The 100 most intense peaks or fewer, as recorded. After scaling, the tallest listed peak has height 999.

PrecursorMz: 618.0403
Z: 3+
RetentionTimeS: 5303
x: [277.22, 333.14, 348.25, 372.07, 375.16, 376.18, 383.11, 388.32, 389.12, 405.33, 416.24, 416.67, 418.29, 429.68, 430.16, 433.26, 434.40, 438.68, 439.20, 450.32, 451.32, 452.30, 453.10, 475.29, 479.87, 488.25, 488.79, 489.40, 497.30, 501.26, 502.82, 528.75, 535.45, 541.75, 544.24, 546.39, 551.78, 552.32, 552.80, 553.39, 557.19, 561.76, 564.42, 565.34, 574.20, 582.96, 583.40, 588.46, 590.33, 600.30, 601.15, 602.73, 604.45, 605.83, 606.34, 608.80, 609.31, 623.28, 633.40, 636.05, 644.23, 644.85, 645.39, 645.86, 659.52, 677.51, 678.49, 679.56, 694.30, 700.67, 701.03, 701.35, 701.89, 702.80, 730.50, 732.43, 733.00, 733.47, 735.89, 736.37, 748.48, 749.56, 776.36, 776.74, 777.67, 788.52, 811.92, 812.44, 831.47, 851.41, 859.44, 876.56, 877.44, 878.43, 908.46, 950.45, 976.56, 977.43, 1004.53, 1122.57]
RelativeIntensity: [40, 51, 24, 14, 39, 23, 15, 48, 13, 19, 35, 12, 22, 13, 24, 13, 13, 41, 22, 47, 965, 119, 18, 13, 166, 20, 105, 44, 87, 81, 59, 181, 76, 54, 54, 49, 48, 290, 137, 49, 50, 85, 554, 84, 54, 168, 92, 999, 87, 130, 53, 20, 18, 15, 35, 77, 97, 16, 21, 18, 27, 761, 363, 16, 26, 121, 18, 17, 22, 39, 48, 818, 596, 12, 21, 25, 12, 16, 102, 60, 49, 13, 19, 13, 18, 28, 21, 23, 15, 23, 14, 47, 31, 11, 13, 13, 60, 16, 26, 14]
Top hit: [+304.2071]-DDLQTVQALLK[+304.2071] [99%]
Precursor mass error: +1.5 ppm
Backbone bonds with an ion: 6 of 10
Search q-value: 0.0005
Protein match: Nucleotide-binding protein KY5_4764c (KY5_4764c, A0A291QDT6)
Location: 138-148
Neutral mass: 1851.099 Da
Annotation: 451.32 (y(1)+) | 452.30 (y(1)+ M+1) | 479.87 (b(6)-H2O++ or y(6)-NH3++) | 488.79 (b(6)++ or y(6)++) | 535.45 (b(2)+) | 546.39 (y(2)-H2O+) | 552.80 (b(7)++) | 564.42 (y(2)+) | 565.34 (y(2)+ M+1) | 588.46 (b(8)++) | 644.85 (b(9)++) | 677.51 (y(3)+) | 678.49 (y(3)+ M+1) | 701.35 (b(10)++) | 730.50 (y(4)-H2O+) | 876.56 (y(5)+) | 976.56 (b(6)+) | 977.43 (b(6)+ M+1)

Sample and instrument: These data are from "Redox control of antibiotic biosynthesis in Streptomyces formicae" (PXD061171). The biological material was derived from Streptomyces formicae. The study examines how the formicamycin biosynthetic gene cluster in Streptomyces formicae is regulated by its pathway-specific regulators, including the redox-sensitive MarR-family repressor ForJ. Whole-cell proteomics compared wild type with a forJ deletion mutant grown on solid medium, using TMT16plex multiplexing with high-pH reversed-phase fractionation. Experimental condition: material: whole-cell biomass; medium: SFM agar; time: 5 days growth. Digest: trypsin. Acquired on Orbitrap Eclipse with CID. Fragment tolerance: 0.5 m/z.